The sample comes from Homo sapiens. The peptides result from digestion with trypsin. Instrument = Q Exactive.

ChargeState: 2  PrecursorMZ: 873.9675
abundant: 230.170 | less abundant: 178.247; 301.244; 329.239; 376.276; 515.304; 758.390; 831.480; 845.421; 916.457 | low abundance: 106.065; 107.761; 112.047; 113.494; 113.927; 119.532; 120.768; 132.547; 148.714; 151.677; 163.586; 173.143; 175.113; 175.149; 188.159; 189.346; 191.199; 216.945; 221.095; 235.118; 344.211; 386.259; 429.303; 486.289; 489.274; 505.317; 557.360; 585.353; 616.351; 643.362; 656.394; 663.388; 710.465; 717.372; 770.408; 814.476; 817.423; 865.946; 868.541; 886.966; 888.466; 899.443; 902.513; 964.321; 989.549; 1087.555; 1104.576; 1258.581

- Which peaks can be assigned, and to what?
  376.276 is y1, 505.317 is y2, 831.480 is y5, 902.513 is y6, 989.549 is y7, 1104.576 is y8, 329.239 is b1, 386.259 is b2, 515.304 is b3, 643.362 is b4, 758.390 is b5, 845.421 is b6, 916.457 is b7, 616.351 is y3-NH3, 1087.555 is y8-NH3, 301.244 is a1, 817.423 is a6, 888.466 is a7, 230.170 is intact tag

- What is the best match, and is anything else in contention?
  [TMT6plex]-VGEQDSAPTQEK[TMT6plex]
How sure: 99%

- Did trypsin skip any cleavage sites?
  There are none.

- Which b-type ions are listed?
  b1, b2, b3, b4, b5, b6 and b7.